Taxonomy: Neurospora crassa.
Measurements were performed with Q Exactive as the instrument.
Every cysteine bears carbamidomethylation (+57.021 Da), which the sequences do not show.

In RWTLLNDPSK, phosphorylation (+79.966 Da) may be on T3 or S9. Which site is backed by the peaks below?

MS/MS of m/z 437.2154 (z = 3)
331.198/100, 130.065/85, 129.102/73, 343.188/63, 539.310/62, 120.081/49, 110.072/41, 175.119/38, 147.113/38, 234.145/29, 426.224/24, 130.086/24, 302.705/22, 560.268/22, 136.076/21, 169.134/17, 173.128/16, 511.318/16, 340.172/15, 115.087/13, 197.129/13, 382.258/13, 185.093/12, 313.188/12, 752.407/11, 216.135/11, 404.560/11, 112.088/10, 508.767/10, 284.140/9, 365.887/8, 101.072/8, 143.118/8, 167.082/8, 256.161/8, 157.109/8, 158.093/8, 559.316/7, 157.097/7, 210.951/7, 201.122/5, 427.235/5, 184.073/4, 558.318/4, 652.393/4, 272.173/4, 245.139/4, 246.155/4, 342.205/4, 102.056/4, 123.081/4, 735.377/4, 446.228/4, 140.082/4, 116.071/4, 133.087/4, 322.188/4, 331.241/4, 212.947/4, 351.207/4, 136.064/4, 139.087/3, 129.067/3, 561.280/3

y2 at 234.145, y3 at 331.198 and y5 at 560.268 will fit T3 but will not fit S9. The peptide is RWT(+79.97)LLNDPSK; the site is T3.

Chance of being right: 0.99
Ion assignments: imm R-NH3 (112.088), y1-H2O (129.102), y1-NH3 (130.086), y1 (147.113), y3-H2O++ (157.097), y2-H2O (216.135), y2 (234.145), y3-H2O (313.188), y3 (331.198), b2 (343.188), prec-H3PO4+++ (404.560), b3-H3PO4 (426.224), b3-H3PO4 isotope (427.235), y4 (446.228), b4-H3PO4 (539.310), y5 (560.268), y5 isotope (561.280), b5-H3PO4 (652.393)